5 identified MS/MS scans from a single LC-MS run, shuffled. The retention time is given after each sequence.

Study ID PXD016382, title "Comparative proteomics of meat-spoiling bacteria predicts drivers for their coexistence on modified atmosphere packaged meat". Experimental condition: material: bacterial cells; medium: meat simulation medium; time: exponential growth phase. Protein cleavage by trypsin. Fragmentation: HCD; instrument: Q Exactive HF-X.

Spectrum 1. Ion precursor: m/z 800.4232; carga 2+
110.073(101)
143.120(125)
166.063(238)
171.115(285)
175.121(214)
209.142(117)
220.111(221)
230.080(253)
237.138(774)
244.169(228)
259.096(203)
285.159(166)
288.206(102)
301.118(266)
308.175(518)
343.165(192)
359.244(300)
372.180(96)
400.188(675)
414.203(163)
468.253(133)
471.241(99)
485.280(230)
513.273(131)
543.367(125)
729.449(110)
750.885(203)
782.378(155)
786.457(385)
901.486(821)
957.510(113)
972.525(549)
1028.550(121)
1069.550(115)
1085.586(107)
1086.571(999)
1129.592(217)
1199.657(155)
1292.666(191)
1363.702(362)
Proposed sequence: VHAYTASQALQDAPK [99%]
What each peak is: {"Imm-H": 110.073, "a2": 209.142, "b2": 237.138, "y2": 244.169, "b3": 308.175, "b4": 471.241, "y14^2+": 750.885, "y9": 957.510, "y10": 1028.550, "y11": 1129.592, "y12": 1292.666, "y13": 1363.702}
tR = 42.0 min

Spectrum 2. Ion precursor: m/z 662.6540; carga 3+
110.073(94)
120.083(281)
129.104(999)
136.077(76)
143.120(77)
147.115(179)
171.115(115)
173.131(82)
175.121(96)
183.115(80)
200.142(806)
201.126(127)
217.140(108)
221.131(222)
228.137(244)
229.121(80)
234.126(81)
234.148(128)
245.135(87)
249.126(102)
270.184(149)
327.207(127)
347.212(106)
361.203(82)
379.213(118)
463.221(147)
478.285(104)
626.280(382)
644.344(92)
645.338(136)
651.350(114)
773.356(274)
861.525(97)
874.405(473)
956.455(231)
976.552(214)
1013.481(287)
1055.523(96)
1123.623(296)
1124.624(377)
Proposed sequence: LQHVFTDN(deam)GVTFYNDSK [95%]
What each peak is: {"Imm-H": 110.073, "Imm-F": 120.083, "y1-H2O": 129.104, "Imm-Y": 136.077, "y1": 147.115, "y2": 234.148, "b3-H2O": 361.203, "b3": 379.213, "y4": 463.221, "b4": 478.285, "y5": 626.280, "y6": 773.356, "y7": 874.405, "b8": 956.455, "b9": 1013.481}
tR = 46.0 min

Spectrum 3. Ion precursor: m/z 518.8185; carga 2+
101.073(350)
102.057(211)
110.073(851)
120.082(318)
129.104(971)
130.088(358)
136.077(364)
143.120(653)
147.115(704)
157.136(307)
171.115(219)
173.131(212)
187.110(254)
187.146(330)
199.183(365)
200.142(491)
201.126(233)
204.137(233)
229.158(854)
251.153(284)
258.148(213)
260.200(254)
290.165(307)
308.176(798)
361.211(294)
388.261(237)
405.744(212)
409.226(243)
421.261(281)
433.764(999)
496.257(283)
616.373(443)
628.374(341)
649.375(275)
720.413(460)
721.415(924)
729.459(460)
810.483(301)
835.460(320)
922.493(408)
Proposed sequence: GIHIIDLQK [99%]
What each peak is: {"Imm-Q": 101.073, "Imm-H": 110.073, "y1-H2O": 129.104, "y1-NH3": 130.088, "a2": 143.120, "y1": 147.115, "b2": 171.115, "IH internal": 251.153, "y2-NH3": 258.148, "b3-H2O": 290.165, "b3": 308.176, "y3": 388.261, "b4": 421.261, "y7^2+": 433.764, "y5": 616.373, "b6": 649.375, "y6": 729.459}
tR = 43.3 min

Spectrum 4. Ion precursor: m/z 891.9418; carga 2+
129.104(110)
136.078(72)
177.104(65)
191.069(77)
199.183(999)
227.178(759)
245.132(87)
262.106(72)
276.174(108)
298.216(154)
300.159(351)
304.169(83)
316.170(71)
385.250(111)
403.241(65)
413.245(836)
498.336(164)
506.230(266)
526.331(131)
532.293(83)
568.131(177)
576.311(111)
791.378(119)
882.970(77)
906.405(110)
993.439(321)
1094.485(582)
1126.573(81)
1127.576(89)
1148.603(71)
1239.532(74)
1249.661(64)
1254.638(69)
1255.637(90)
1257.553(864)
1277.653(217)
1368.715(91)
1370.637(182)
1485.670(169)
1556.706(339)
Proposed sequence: LIADIYTSDREPFAGD [99%]
What each peak is: {"Imm-Y": 136.078, "y2": 191.069, "a2": 199.183, "b2": 227.178, "PF internal": 245.132, "y3": 262.106, "b3": 298.216, "IAD internal": 300.159, "PFA internal": 316.170, "a4": 385.250, "b4": 413.245, "a5": 498.336, "y5": 506.230, "b5": 526.331, "y7": 791.378, "y8": 906.405, "y9": 993.439, "y10": 1094.485, "b10": 1148.603, "y11-H2O": 1239.532, "a11": 1249.661, "y11": 1257.553, "b11": 1277.653, "y12": 1370.637, "y13": 1485.670, "y14": 1556.706}
tR = 52.3 min

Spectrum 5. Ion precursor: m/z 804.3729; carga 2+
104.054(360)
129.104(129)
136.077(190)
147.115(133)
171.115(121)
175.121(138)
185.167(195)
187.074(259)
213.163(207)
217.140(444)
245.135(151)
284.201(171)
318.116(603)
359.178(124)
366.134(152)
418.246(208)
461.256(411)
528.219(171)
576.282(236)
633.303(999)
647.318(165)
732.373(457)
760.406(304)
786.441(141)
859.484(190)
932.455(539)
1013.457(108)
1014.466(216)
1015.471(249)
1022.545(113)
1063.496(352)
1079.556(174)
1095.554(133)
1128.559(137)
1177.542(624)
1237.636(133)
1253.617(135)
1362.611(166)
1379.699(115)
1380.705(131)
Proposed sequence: GEMINMEAVGN(deam)GQTR [99%]
What each peak is: {"Imm-M": 104.054, "AV internal": 171.115, "y1": 175.121, "b2": 187.074, "MI-CO internal": 217.140, "MI internal": 245.135, "b3": 318.116, "MIN internal": 359.178, "y4": 461.256, "b5-NH3": 528.219, "y5": 576.282, "y6": 633.303, "y7": 732.373, "y9": 932.455, "y10": 1063.496, "y11": 1177.542}
tR = 43.4 min